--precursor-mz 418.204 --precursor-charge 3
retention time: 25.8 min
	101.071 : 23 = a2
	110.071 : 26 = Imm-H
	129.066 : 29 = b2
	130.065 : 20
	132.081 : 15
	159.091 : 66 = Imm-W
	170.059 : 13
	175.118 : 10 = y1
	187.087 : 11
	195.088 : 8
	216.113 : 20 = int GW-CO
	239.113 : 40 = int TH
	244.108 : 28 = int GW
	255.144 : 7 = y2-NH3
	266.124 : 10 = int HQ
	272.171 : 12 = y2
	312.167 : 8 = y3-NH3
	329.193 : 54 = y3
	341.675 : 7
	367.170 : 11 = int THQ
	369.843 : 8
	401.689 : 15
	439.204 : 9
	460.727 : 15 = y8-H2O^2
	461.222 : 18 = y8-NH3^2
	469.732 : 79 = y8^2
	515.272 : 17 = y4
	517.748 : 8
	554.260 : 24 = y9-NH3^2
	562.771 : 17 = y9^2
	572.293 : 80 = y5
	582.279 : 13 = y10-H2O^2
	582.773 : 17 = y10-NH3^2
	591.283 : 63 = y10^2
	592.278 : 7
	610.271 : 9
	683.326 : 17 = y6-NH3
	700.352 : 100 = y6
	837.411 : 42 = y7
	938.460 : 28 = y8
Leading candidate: AGWTHQGWGPR (99%)
PTMs: none
Elemental formula: C57H77N19O14
Monoisotopic mass: 1251.5897 Da
Backbone bonds with an ion: 10 of 10
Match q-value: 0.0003
Measured neutral mass: 1251.590 Da

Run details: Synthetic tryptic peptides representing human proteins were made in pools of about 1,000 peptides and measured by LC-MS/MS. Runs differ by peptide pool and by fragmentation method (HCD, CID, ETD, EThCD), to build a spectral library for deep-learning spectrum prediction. Recorded for this sample: run type: standard; material: synthetic tryptic peptide pool. Precursors were fragmented using HCD; instrument: Orbitrap Fusion ETD. Sample: chemically synthesised peptides.